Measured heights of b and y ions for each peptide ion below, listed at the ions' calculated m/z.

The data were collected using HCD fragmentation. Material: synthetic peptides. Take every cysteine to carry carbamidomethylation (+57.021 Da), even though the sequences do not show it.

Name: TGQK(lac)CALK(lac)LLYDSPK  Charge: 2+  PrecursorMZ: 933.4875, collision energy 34
147.113/297 y1
159.076/245 b2
244.166/796 y2
287.135/541 b3
331.198/622 y3
446.225/472 y4
487.251/442 b4
609.288/1000 y5
722.372/727 y6
835.456/797 y7
1035.572/949 y8
1148.656/571 y9
1219.693/838 y10

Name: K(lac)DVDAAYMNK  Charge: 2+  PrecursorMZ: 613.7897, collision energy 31
147.113/1000 y1
261.156/356 y2
316.150/825 b2
392.196/358 y3
415.219/301 b3
530.246/63 b4
540.737/149 b9++
555.260/270 y4
601.283/40 b5
626.297/162 y5
672.320/63 b6
697.334/250 y6
812.361/866 y7
835.383/15 b7
911.429/542 y8
1026.456/501 y9

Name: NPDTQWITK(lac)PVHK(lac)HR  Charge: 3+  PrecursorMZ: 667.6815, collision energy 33
175.119/179 y1
212.103/154 b2
312.178/105 y2
325.180/105 y4++
327.130/67 b3
374.714/17 y5++
423.241/262 y6++
428.178/68 b4
512.294/140 y3
523.299/183 y7++
556.236/27 b5
573.823/270 y8++
630.365/218 y9++
649.353/247 y4
723.404/231 y10++
742.315/26 b6
748.421/72 y5
787.434/49 y11++
837.957/108 y12++
845.474/1000 y6
855.400/13 b7
895.471/53 y13++
1045.590/122 y7
1146.638/281 y8
1259.722/92 y9
1445.801/34 y10

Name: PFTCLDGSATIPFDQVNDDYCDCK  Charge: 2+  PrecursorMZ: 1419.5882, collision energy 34
245.128/1000 b2
307.143/654 y2
346.176/552 b3
422.170/322 y3
506.207/369 b4
582.201/588 y4
734.318/535 b6
745.264/536 y5
860.291/586 y6
1089.361/805 y8
1675.636/524 y13

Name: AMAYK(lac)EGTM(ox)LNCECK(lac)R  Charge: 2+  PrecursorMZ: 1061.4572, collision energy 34
175.119/1000 y1
203.085/372 b2
274.122/335 b3
938.382/248 y6

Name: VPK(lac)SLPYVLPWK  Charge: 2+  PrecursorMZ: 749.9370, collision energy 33
147.113/354 y1
197.128/152 b2
333.192/200 y2
397.245/265 b3
429.242/64 b7++
430.245/1000 y3
484.277/99 b4
543.329/181 y4
597.361/80 b5
700.403/384 y11++
857.477/185 b7
902.513/434 y7
956.545/104 b8
1015.598/75 y8
1102.630/274 y9
1302.746/145 y10